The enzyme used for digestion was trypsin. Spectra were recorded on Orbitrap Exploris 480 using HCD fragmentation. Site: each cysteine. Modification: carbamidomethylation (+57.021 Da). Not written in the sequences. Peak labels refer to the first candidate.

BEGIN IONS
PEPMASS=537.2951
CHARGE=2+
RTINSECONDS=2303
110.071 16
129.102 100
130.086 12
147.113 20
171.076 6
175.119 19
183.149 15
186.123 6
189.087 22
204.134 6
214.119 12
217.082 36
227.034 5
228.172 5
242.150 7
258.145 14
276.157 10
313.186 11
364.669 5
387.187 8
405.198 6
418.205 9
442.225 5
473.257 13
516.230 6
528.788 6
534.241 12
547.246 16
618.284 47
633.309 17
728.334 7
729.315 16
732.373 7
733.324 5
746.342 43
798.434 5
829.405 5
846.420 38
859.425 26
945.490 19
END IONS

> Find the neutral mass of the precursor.
Evaluating 2 × (m/z − 1.00728) gives 1072.576 Da.

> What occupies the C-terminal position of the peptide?
Residue: lysine (K).

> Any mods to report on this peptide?
Yes, the peptide bears deamidation on Q7.

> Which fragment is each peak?
129.10: y1-H2O
130.09: y1-NH3
147.11: y1
228.17: b2
258.15: y2-H2O
276.16: y2
313.19: internal VNV
387.19: y3-H2O
405.20: y3
516.23: y4-H2O
528.79: precursor-NH3++
534.24: y4
633.31: y5
732.37: y6
798.43: b7
846.42: y7
945.49: y8

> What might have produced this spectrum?
KVNVVEQ(deam)EK
Certainty: 0.99